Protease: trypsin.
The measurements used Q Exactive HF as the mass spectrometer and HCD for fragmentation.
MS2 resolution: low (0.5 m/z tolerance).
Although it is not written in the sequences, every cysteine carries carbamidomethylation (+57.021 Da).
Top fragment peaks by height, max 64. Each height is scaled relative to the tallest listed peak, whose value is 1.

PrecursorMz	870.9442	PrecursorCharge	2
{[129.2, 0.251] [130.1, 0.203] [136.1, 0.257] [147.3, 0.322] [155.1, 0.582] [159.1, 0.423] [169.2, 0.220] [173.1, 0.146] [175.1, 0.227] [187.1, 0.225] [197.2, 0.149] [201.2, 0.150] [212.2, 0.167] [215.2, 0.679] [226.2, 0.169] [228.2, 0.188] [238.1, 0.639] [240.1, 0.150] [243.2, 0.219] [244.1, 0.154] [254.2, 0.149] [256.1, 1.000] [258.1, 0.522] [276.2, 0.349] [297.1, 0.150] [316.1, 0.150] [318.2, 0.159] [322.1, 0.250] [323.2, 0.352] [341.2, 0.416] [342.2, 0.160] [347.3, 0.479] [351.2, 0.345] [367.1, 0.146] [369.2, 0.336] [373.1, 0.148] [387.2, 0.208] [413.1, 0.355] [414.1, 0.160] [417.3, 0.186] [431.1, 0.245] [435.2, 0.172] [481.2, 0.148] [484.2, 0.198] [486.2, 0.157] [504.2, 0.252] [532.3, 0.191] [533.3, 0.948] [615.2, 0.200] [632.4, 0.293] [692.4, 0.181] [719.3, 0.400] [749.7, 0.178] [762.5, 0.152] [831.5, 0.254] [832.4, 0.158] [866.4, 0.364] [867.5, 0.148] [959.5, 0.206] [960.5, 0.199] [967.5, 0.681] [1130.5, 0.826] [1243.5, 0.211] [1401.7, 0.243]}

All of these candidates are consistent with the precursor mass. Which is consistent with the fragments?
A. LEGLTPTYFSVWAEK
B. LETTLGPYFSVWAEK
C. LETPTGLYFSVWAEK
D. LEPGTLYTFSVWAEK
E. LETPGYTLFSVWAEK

Which one? D, LEPGTLYTFSVWAEK. Count of matched b and y ions: 11 for A, 10 for B, 9 for C, 14 for D and 11 for E.

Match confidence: 0.99
Explained peaks:
- 136.1: imm(Y)
- 147.3: y1
- 159.1: imm(W)
- 215.2: a2
- 243.2: b2
- 258.1: y2-H2O
- 276.2: y2
- 322.1: b3-H2O
- 347.3: y3
- 369.2: a4
- 481.2: b5-NH3
- 484.2: y8^2
- 533.3: y4
- 615.2: y5-NH3
- 632.4: y5
- 719.3: y6
- 866.4: y7
- 867.5: y7 M+1
- 967.5: y8
- 1130.5: y9
- 1243.5: y10
- 1401.7: y12